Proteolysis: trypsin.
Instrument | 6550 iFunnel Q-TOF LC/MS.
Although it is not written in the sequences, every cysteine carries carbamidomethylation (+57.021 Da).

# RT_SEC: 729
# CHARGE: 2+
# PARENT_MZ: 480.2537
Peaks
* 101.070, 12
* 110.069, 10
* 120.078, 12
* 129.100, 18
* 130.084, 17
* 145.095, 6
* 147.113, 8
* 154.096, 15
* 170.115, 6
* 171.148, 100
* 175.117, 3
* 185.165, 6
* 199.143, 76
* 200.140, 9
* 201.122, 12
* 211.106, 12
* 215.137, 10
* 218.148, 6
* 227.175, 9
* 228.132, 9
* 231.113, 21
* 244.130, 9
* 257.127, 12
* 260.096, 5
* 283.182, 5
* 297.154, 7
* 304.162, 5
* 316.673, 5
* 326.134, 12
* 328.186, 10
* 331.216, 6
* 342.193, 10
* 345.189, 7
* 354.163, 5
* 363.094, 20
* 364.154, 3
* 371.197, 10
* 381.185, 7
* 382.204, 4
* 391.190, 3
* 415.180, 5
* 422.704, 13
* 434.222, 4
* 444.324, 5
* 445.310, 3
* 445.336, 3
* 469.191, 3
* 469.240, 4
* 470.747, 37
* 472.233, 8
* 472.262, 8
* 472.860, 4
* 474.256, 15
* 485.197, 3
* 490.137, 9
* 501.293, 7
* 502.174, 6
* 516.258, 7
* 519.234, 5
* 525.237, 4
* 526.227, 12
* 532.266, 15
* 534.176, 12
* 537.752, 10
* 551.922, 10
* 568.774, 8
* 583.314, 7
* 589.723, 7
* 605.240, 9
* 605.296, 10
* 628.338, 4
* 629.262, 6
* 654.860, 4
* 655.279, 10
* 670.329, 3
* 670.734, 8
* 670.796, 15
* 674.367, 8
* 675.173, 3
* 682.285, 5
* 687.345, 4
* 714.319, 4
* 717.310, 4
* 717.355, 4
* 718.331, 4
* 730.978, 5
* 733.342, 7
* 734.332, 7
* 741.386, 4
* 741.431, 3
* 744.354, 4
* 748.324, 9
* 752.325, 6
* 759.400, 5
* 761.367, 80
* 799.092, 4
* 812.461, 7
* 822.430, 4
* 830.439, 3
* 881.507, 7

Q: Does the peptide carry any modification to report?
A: The answer is no.

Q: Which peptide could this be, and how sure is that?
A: VVELENEK
Est. probability: 0.85
Close rivals: something else [0.15]

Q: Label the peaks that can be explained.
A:
y1-H2O 129.100
y1-NH3 130.084
y1 147.113
a2 171.148
b2 199.143
b3 328.186
y6^2+ 381.185
y4 519.234
y6 761.367

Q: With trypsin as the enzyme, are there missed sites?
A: It has none.

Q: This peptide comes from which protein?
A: Golgin subfamily B member 1 (GOLGB1, Q14789), residues 477 to 484.